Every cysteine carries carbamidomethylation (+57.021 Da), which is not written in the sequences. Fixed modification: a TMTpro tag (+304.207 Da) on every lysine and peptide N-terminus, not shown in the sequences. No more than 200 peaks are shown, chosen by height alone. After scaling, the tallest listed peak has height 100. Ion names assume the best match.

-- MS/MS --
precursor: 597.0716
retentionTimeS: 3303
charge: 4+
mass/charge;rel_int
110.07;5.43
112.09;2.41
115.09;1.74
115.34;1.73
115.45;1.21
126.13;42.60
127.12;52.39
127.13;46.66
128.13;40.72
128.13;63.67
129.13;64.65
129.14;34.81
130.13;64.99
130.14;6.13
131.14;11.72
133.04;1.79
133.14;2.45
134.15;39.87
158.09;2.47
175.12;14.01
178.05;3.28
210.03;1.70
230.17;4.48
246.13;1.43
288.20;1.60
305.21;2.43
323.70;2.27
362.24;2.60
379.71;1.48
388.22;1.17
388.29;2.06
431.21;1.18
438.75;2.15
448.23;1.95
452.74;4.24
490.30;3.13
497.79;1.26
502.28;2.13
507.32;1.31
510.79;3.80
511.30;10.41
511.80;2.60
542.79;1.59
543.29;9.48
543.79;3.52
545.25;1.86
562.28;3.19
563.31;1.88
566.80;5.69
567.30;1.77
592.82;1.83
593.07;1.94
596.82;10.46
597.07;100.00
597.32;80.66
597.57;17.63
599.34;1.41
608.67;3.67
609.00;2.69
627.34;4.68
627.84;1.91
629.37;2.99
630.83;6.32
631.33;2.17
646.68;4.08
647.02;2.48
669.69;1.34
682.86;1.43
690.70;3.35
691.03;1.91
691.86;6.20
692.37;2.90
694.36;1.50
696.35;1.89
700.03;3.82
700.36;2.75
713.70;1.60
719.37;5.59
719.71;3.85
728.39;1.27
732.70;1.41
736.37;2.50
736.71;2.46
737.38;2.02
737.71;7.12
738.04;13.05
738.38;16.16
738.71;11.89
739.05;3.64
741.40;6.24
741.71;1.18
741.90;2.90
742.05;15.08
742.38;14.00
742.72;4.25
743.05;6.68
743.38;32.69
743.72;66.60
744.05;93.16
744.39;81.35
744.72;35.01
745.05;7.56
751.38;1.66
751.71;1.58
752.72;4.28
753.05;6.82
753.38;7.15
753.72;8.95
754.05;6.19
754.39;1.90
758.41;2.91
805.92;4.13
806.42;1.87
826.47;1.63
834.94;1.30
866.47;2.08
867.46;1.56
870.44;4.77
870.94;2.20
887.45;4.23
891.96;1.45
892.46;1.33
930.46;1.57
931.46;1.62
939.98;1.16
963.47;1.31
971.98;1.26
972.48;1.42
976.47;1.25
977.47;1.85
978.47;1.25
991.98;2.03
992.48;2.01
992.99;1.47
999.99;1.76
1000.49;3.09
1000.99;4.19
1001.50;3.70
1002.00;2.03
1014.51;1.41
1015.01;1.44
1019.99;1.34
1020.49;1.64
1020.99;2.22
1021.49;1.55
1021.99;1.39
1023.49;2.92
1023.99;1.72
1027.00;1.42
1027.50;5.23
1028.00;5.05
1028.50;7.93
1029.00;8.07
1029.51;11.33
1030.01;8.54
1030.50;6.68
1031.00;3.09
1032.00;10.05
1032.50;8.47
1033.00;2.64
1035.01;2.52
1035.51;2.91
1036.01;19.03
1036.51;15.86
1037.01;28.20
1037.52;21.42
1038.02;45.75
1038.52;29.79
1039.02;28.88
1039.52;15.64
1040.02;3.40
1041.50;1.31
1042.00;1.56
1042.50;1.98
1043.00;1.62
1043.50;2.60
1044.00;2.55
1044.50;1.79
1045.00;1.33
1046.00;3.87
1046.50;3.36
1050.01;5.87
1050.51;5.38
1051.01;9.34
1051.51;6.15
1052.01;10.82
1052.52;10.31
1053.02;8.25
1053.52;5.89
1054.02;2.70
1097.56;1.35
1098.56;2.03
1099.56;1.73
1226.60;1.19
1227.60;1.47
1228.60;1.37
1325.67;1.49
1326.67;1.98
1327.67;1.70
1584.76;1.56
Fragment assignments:
R-NH3 immonium: 112.09
tag reporter: 126.13
tag reporter: 127.12
tag reporter: 127.13
tag reporter: 128.13
tag reporter: 128.13
tag reporter: 129.13
tag reporter: 129.14
tag reporter: 130.13
tag reporter: 130.14
tag reporter: 131.14
C(cam) immonium: 133.04
tag reporter: 133.14
tag reporter: 134.15
y1-NH3: 158.09
y1: 175.12
y2: 288.20
tag ion: 305.21
b3++: 323.70
b1: 362.24
b4-NH3++: 379.71
b4++: 388.22
y3-NH3: 431.21
y3: 448.23
b5++: 452.74
b2: 490.30
y5++: 497.79
b6++: 502.28
y4-NH3: 545.25
y4: 562.28
y6++: 563.31
b7++: 566.80
b7++ isotope: 567.30
precursor-NH3++++: 592.82
precursor-NH3++++ isotope: 593.07
precursor++++: 597.07
precursor++++ isotope: 597.32
precursor++++ 2nd isotope: 597.57
b10+++: 608.67
b10+++ isotope: 609.00
y7++: 627.34
y7++ isotope: 627.84
b3-NH3: 629.37
b8++: 630.83
b8++ isotope: 631.33
b11+++: 646.68
b11+++ isotope: 647.02
y8-H2O++: 682.86
y8++: 691.86
y8++ isotope: 692.37
b9++: 696.35
b12+++: 700.03
b12+++ isotope: 700.36
y9++: 741.40
y9++ isotope: 741.90
b4-NH3: 758.41
y10++: 805.92
y10++ isotope: 806.42
y11++: 870.44
y11++ isotope: 870.94
b5-NH3: 887.45
y12-NH3++: 939.98
b13-NH3++: 1097.56
Peptide: GQREEVEQMKNCLR
Est. probability: 0.99
Formula: C86[13C]14H171N27[15N]4O31S2; Calculated monoisotopic mass: 2384.2550 Da; Precursor error: +1.0 ppm; Matched intensity: 45%; Backbone bonds with an ion: 13 of 13; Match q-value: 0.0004; Protein's organism: Mus musculus; Precursor neutral mass: 2384.257 Da; Residues the ladder does not order: none

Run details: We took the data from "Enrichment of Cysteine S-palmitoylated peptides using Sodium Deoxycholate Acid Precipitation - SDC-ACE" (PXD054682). The study's record names Acyrthosiphon pisum and Mus musculus. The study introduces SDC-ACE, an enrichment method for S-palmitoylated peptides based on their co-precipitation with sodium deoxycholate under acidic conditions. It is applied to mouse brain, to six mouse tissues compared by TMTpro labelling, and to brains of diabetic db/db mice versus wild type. Conditions of this sample: material: tissue membrane protein fraction (pooled TMT mix of six tissues); tmt channels: kidney, heart, brain, liver, brown adipose tissue, white adipose tissue (2 replicates each), tissue mixture; extract: SDC-ACE enriched de-palmitoylated peptides; method: TMTpro labelling, high pH RP fractionation, Orbitrap Exploris 480, HCD; fraction: high pH fraction 04. Enzyme used for proteolysis: trypsin. Acquired with HCD fragmentation.